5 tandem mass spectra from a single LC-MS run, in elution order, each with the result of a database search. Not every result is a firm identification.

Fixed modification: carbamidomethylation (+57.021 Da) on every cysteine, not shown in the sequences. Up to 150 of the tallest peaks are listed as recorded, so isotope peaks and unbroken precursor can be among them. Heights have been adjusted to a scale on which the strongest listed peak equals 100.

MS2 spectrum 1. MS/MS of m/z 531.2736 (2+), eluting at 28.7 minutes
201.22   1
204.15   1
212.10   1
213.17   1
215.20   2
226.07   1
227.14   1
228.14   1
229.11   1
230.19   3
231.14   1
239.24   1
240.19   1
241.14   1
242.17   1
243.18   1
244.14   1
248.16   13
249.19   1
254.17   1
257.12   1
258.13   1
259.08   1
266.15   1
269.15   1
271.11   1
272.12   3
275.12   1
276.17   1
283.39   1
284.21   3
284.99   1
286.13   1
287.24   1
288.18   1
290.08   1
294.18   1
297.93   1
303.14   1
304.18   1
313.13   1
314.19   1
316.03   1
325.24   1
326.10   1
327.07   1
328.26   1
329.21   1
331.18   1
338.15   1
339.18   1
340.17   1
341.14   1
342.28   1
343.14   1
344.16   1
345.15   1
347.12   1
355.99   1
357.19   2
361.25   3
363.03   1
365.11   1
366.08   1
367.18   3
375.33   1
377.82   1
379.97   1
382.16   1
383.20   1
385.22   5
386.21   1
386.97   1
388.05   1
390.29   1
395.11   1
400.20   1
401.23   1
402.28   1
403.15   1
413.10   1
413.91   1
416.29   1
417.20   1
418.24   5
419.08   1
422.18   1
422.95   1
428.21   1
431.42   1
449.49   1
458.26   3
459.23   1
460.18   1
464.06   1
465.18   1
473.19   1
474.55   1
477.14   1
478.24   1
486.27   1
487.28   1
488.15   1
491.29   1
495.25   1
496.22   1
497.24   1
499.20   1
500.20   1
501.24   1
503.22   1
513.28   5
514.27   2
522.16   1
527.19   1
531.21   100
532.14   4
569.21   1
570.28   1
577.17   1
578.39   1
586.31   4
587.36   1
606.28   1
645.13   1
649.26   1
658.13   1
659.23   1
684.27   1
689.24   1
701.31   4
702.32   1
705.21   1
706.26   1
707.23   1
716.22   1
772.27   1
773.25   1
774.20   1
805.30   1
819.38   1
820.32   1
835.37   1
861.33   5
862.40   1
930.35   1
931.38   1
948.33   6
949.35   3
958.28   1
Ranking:
  ISCDQGLLR (prob. 0.99)
Chemical formula: C43H76N14O15S
Explained intensity: 15%
Cleavages seen: 6 of 8
Annotation: y8 at 948.33 | y7 at 861.33 | y5 at 586.31 | y6 at 701.31 | b3 at 361.25 | y8 iso1 at 949.35 | y4 at 458.26 | y2 at 288.18 | b3-H2O at 343.14 | b2 at 201.22 | y7 iso1 at 862.40 | y7++ at 431.42 | y6 iso1 at 702.32 | y5 iso1 at 587.36 | y8-H2O at 930.35 | y4 iso1 at 459.23 | y8-H2O iso1 at 931.38

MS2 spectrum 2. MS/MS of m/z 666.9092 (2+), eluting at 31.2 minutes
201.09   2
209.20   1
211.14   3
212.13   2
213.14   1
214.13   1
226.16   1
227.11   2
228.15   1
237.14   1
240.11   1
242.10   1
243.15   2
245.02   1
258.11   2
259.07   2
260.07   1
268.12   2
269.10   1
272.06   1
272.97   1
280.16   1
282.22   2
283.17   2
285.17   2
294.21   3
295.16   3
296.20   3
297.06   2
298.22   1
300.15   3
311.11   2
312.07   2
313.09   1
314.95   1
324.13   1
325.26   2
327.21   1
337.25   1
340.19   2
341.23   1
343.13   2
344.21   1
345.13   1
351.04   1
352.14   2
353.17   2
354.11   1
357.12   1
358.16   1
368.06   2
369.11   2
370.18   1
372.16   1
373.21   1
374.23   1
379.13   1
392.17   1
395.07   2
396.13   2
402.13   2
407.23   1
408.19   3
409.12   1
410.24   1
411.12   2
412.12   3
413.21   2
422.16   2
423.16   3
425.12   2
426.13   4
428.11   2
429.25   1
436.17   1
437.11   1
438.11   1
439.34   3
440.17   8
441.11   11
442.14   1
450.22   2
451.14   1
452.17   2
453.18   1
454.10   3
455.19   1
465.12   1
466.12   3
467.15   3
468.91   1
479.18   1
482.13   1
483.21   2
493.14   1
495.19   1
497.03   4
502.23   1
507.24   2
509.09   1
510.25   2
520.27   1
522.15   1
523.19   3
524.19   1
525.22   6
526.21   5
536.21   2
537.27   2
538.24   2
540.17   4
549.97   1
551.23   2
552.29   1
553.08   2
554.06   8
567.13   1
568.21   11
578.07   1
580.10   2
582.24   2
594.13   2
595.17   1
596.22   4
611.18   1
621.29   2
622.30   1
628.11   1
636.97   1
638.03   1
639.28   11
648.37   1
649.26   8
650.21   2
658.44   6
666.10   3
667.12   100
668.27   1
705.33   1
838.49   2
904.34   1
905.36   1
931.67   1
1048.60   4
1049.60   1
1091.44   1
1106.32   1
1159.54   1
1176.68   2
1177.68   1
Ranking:
  RKPLPLPELNR (prob. 0.90)
Chemical formula: C60H105N19O15
Explained intensity: 6%
Cleavages seen: 5 of 10
Annotation: y9++ at 525.22 | y9 at 1048.60 | y3 at 402.13 | b2-NH3 at 268.12 | y10 at 1176.68 | y7 at 838.49 | b2 at 285.17 | b8 at 931.67 | b4 at 495.19 | y9 iso1 at 1049.60 | b6 at 705.33 | y10 iso1 at 1177.68

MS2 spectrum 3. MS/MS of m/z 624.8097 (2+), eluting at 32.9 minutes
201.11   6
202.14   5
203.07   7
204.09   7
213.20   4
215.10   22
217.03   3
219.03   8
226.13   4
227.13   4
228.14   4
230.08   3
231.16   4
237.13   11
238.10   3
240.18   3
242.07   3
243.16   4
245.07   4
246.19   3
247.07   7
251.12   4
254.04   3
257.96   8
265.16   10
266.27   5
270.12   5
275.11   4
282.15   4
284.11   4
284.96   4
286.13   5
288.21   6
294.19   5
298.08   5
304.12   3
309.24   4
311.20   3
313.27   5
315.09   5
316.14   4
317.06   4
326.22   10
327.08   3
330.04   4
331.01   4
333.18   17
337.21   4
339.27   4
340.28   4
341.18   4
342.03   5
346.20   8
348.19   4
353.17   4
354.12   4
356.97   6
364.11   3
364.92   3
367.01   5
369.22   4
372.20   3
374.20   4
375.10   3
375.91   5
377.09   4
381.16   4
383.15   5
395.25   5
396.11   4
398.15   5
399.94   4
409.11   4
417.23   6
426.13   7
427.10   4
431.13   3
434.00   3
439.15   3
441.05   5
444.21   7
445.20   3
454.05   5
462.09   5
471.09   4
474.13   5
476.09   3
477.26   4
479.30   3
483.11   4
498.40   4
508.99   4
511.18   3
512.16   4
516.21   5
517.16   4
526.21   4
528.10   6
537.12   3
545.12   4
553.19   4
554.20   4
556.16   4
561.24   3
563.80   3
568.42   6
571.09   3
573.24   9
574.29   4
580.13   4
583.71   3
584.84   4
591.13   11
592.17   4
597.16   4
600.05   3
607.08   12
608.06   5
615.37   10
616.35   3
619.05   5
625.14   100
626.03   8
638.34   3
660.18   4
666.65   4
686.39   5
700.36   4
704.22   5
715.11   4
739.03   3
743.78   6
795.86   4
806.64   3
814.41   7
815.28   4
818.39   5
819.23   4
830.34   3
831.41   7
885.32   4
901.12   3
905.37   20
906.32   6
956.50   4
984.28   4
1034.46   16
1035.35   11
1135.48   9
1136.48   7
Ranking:
  LTESNIEEWK (prob. 0.99)
Chemical formula: C55H85N13O20
Explained intensity: 17%
Cleavages seen: 7 of 9
Annotation: b2 at 215.10 | y7 at 905.37 | y2 at 333.18 | y8 at 1034.46 | y4 at 591.13 | y8 iso1 at 1035.35 | b3-H2O at 326.22 | y9 at 1135.48 | y9 iso1 at 1136.48 | y7 iso1 at 906.32 | y6 at 818.39 | y4 iso1 at 592.17 | b5 at 545.12 | b4 at 431.13

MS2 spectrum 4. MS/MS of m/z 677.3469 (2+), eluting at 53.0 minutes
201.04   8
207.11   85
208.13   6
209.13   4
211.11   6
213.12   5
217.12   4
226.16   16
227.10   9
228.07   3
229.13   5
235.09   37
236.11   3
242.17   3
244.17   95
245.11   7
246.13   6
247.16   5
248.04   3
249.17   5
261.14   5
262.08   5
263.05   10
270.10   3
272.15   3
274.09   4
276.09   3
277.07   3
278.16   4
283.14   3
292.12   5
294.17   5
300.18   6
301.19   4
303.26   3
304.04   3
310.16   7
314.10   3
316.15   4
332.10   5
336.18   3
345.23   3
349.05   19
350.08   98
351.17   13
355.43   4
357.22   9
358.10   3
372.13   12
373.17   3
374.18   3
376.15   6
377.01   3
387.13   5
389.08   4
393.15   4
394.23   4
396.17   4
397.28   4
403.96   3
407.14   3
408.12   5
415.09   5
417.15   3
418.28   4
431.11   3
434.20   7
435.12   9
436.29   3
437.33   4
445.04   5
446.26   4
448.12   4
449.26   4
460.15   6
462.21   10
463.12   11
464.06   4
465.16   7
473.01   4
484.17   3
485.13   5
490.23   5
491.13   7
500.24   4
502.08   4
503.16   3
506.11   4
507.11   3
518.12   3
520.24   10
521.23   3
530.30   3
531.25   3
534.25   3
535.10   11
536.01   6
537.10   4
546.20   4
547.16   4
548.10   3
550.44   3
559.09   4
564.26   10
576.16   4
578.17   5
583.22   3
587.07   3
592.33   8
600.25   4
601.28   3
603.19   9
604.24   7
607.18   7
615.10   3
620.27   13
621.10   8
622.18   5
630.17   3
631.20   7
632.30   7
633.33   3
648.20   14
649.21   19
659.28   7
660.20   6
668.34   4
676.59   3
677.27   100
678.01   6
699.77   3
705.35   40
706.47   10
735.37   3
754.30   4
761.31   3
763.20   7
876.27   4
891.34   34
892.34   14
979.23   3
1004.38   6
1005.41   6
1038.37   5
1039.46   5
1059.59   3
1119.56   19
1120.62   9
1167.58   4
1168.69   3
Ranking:
  SFDLWGQYIPK (prob. 0.99)
Chemical formula: C66H92N14O17
Explained intensity: 44%
Cleavages seen: 8 of 10
Annotation: b3 at 350.08 | y2 at 244.17 | a2 at 207.11 | y6 at 705.35 | b2 at 235.09 | y7 at 891.34 | y9 at 1119.56 | b5 at 649.21 | y2-H2O at 226.16 | y7 iso1 at 892.34 | y5 at 648.20 | b3 iso1 at 351.17 | b4 at 463.12 | y6 iso1 at 706.47 | y4 at 520.24 | y9 iso1 at 1120.62 | y3 at 357.22 | a4 at 435.12 | b3-H2O at 332.10 | b4 iso1 at 464.06 | b2-H2O at 217.12 | y4 iso1 at 521.23

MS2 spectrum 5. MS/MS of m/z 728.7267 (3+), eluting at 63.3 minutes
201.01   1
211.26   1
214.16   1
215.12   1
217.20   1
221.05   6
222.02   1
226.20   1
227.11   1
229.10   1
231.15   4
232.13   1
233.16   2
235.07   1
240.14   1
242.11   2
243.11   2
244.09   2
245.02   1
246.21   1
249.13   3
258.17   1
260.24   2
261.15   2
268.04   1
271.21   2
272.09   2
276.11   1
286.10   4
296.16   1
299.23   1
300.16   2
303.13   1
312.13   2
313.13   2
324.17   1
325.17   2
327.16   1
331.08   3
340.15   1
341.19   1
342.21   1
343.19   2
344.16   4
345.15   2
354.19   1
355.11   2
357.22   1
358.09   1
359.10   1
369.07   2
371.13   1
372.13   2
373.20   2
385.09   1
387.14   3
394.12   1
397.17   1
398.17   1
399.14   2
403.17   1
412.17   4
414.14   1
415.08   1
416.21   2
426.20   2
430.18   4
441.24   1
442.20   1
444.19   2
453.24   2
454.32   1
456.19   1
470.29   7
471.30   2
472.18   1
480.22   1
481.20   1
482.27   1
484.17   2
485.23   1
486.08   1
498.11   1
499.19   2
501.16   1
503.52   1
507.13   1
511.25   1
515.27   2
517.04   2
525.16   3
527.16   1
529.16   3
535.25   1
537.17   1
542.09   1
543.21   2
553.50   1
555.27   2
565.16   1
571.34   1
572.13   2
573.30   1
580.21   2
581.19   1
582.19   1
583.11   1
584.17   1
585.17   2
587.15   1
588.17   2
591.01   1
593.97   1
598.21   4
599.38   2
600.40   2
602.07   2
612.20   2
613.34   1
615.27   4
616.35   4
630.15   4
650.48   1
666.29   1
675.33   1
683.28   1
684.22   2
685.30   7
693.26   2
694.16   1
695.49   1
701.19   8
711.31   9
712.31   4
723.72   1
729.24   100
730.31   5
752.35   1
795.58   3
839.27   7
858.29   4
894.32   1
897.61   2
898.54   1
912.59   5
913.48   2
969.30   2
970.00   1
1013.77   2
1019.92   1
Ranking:
  FTLFSSSDTWDSVLKPILK (prob. 0.50)
  FTLFSSSDTWDSVLKPLLK (prob. 0.50)
Annotation for the leading candidate: y6 at 711.31 | y4 at 470.29 | a2 at 221.05 | y6 iso1 at 712.31 | y5 at 598.21 | b15++ at 858.29 | b2 at 249.13 | y4 iso1 at 471.30 | y2 at 260.24 | y8 at 897.61 | y3 at 373.20 | b6 at 683.28 | y11++ at 650.48 | y8 iso1 at 898.54

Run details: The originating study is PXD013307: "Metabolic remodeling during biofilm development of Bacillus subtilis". Organism: Bacillus subtilis subsp. subtilis NCIB 3610 = ATCC 6051 = DSM 10. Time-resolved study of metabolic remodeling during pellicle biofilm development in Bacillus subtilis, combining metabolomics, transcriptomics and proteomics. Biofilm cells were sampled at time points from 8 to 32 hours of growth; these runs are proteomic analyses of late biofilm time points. Experimental condition: strain: NCIB 3610; material: pellicle biofilm cells; time: 28 h. Proteolysis was carried out with trypsin. The method of fragmentation was HCD. Fragment m/z values are accurate only to about 0.5.